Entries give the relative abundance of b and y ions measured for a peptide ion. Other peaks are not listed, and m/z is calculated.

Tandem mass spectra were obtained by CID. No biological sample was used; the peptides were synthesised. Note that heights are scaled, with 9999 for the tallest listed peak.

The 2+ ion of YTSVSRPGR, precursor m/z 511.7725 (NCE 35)
175.119	2812 y1;
232.140	208 y2;
243.151	208 y4++;
265.118	2291 b2;
286.667	625 y5++;
329.193	9999 y3;
336.201	1771 y6++;
352.150	833 b3;
379.717	5937 y7++;
396.206	1562 b7++;
424.717	521 b8++;
430.241	6147 y8++;
451.219	1354 b4;
485.294	3855 y4;
538.251	1042 b5;
572.326	3125 y5;
671.395	937 y6;
694.352	6772 b6;
758.427	3855 y7;
791.405	208 b7;
848.426	2084 b8;
859.474	417 y8

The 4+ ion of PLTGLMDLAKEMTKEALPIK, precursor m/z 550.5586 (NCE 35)
211.144	400 b2;
312.192	100 b3;
357.250	400 y3;
453.595	200 y12+++;
470.334	100 y4;
482.297	200 b5;
491.290	1300 y13+++;
515.802	400 y9++;
529.632	200 y14+++;
541.371	1000 y5;
573.312	500 y15+++;
577.300	200 b16+++;
580.323	100 y10++;
585.315	100 b11++;
611.007	100 y16+++;
614.995	100 b17+++;
630.014	1400 y17+++;
644.371	400 y11++;
647.346	300 b18+++;
663.697	9999 y18+++;
670.413	800 y6;
679.889	500 y12++;
685.041	200 b19+++;
701.359	500 b13++;
728.365	500 b7;
736.431	300 y13++;
793.945	700 y14++;
859.465	600 y15++;
912.486	100 b9;
916.007	100 y16++;
921.989	300 b17++;
944.518	200 y17++

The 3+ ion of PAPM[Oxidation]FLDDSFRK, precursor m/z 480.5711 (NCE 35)
169.097	600 b2;
269.161	500 y4++;
326.674	700 y5++;
384.188	200 y6++;
413.185	100 b4;
450.282	200 y3;
537.314	200 y4;
560.254	600 b5;
636.308	9999 y10++;
647.300	100 b11++;
652.341	300 y5;
671.827	900 y11++;
673.338	200 b6;
767.368	400 y6;
788.365	200 b7

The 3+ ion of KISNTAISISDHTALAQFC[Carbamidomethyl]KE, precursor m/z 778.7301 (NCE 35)
242.186	100 b2;
276.155	600 y2;
308.177	300 b6++;
356.160	200 y5++;
408.235	100 b8++;
436.186	1200 y3;
443.261	200 b4;
544.309	600 b5;
565.806	100 b11++;
583.254	1500 y4;
602.793	1500 y10++;
615.346	500 b6;
634.336	1200 b12++;
684.859	1300 b13++;
703.822	500 y12++;
711.313	2900 y5;
720.378	1899 b14++;
728.430	1000 b7;
760.364	1500 y13++;
782.350	300 y6;
803.880	1100 y14++;
812.439	2099 b16++;
815.462	300 b8;
860.422	800 y15++;
876.468	3300 b17++;
895.434	1899 y7;
928.546	900 b9;
946.465	1200 y17++;
950.002	2900 b18++;
966.471	2300 y8;
1003.486	1000 y18++;
1015.578	700 b10;
1030.017	5200 b19++;
1047.002	9999 y19++;
1067.519	1700 y9;
1094.065	600 b20++;
1103.544	6801 y20++;
1130.605	1500 b11;
1204.578	400 y10;
1319.605	200 y11;
1406.637	400 y12;
1519.721	100 y13;
1606.753	300 y14;
1623.870	200 b16

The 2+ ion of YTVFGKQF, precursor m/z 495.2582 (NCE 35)
166.086	1500 y1;
265.118	4799 b2;
294.145	500 y2;
313.668	100 y5++;
363.203	1600 y6++;
364.187	1100 b3;
412.719	900 b7++;
413.727	400 y7++;
422.240	600 y3;
479.261	5497 y4;
511.255	1300 b4;
568.277	200 b5;
626.330	7997 y5;
696.372	1300 b6;
725.398	9999 y6;
824.430	4299 b7;
826.446	700 y7

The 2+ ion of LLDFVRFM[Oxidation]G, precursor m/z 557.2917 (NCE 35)
223.075	300 y2;
227.175	2400 b2;
342.202	1999 b3;
370.143	1200 y3;
444.208	400 y7++;
446.258	100 b7++;
489.271	800 b4;
500.750	400 y8++;
519.776	4799 b8++;
526.244	4499 y4;
588.339	1100 b5;
625.313	3100 y5;
744.440	1600 b6;
772.381	2500 y6;
887.408	9999 y7;
891.509	600 b7;
1000.492	300 y8

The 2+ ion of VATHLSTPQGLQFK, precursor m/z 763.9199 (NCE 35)
294.181	400 y2;
404.222	400 b8++;
409.219	1000 b4;
422.240	600 y3;
459.756	100 y8++;
522.303	3601 b5;
535.324	300 y4;
553.304	200 b11++;
592.345	1000 y5;
609.336	1200 b6;
617.333	300 b12++;
628.343	3501 y11++;
678.867	2700 y12++;
690.867	300 b13++;
710.383	2099 b7;
714.386	600 y13++;
720.404	400 y6;
817.457	5898 y7;
918.504	2800 y8;
935.495	500 b9;
992.516	300 b10;
1005.536	9999 y9;
1105.600	1000 b11;
1118.620	3501 y10;
1233.659	1000 b12;
1255.679	300 y11;
1380.727	300 b13

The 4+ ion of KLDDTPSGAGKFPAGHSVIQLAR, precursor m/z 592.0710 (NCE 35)
175.119	217 y1;
242.186	652 b2;
246.156	435 y2;
300.695	217 y5++;
357.213	1087 b3;
359.240	870 y3;
383.556	217 y11+++;
393.745	217 y7++;
406.544	435 b12+++;
432.579	652 y12+++;
443.219	435 b9++;
462.275	870 y8++;
471.730	435 b10++;
472.240	1957 b4;
481.581	217 b15+++;
487.299	3044 y4;
490.785	652 y9++;
494.284	652 y14+++;
517.963	4130 y15+++;
526.304	1087 y10++;
527.267	5219 b16+++;
535.777	1305 b11++;
536.970	1087 y16+++;
556.278	6088 b17+++;
565.981	3913 y17+++;
573.288	2827 b5;
574.830	7392 y11++;
598.332	1522 y18+++;
600.383	5869 y5;
609.312	1957 b12++;
626.995	1305 b19+++;
632.015	4348 y19+++;
648.365	4782 y12++;
657.838	435 b13++;
669.681	1087 b20+++;
670.341	2391 b6;
693.357	652 b14++;
699.451	4348 y6;
707.376	870 b21+++;
708.699	6523 y21+++;
712.412	1087 y13++;
721.867	4130 b15++;
740.923	5000 y14++;
746.394	9999 y22+++;
757.373	652 b7;
776.441	870 y15++;
786.483	6303 y7;
790.397	870 b16++;
804.952	1087 y16++;
814.394	870 b8;
848.468	652 y17++;
883.447	217 b18++;
885.431	1522 b9;
896.995	2174 y18++;
939.989	217 b19++;
942.453	1522 b10;
1070.548	435 b11;
1148.653	217 y11

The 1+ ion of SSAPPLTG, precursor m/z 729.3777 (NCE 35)
387.224	200 y4;
484.277	9999 y5;
553.298	1600 b6;
555.314	1300 y6;
654.346	5297 b7